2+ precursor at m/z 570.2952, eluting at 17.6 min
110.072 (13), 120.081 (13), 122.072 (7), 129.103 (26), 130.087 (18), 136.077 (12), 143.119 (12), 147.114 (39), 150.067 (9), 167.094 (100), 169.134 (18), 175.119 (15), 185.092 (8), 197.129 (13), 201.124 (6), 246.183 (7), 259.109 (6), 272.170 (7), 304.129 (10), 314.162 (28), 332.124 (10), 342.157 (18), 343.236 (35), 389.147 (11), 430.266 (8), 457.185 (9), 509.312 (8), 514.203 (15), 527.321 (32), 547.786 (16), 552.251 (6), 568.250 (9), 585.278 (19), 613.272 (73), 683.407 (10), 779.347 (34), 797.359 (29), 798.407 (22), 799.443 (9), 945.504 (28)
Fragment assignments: 147.11 = y1 +K, 246.18 = y2 +V, 343.24 = y3 +P, 430.27 = y4 +S, 527.32 = y5 +P, 683.41 = y7 +GV, 945.50 = y9 +FD, 342.16 = b2 +[+57.0215]-HF, 457.19 = b3 +D, 514.20 = b4 +G, 613.27 = b5 +V, 797.36 = b7 +PS, 129.10 = y1-H2O, 130.09 = y1-NH3, 509.31 = y5-H2O, 779.35 = b7-H2O, 167.09 = a1, 314.16 = a2, 585.28 = a5, 169.13 = internal-VP-CO, 185.09 = internal-PS, 197.13 = internal-VP, 110.07 = imm H, 120.08 = imm F
ID: [+57.0215]-HFDGVPSPVK [0.55] / H[+57.0215]FDGVPSPVK [0.35]
Precursor neutral mass: 1138.576 Da

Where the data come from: Proteolytic enzyme: trypsin. Spectra were recorded on Q Exactive HF using HCD fragmentation.